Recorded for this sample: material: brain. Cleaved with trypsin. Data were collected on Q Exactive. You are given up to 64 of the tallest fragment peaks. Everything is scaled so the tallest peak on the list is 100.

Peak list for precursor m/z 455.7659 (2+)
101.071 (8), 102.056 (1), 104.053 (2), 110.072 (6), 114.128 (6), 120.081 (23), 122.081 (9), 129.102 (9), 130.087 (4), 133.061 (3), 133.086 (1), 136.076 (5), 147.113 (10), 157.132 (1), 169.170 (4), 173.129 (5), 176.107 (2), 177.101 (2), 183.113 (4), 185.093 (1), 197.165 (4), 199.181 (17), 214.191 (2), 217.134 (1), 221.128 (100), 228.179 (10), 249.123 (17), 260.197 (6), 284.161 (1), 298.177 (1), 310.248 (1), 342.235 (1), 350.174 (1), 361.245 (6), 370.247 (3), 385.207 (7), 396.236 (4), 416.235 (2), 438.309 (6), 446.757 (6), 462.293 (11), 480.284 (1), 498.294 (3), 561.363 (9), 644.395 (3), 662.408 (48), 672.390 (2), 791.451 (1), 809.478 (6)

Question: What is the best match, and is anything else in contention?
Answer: TFLSTTLK [0.99]

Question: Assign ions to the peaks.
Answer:
y1	147.113
y2	260.197
y3	361.245
y4	462.293
y6	662.408
y7	809.478
b2	249.123
y1-H2O	129.102
y1-NH3	130.087
y6-H2O	644.395
y7-H2O 2+	396.236
a2	221.128
precursor-H2O 2+	446.757
immonium F	120.081